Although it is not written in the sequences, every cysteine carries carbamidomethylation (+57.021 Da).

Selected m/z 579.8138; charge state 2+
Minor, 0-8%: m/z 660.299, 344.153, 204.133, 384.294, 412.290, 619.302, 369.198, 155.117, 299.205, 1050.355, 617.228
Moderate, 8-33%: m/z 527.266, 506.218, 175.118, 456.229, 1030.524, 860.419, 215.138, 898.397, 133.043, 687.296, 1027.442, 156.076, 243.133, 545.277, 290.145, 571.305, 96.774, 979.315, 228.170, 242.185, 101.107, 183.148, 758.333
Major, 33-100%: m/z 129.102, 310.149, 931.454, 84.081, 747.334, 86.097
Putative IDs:
- KVAISDNAQGR (prob. 99%)
Molecular formula: C47H83N17O17
Backbone bonds with an ion: 7 of 10
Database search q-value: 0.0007
Measured neutral mass: 1157.613 Da
Cleavage: one end was not made by the enzyme
Marked peaks: 84.081 [K-NH3 immonium] | 86.097 [L/I immonium] | 101.107 [a1] | 175.118 [y1] | 228.170 [b2] | 299.205 [b3] | 384.294 [a4] | 412.290 [b4] | 545.277 [y5] | 571.305 [parent-NH3++] | 660.299 [y6] | 747.334 [y7] | 860.419 [y8] | 931.454 [y9] | 1030.524 [y10]

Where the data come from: Experimental condition: organism: Synechococcus; treatment: cyanophage infection. The digest was prepared with trypsin. Run on Q Exactive, fragmented with HCD.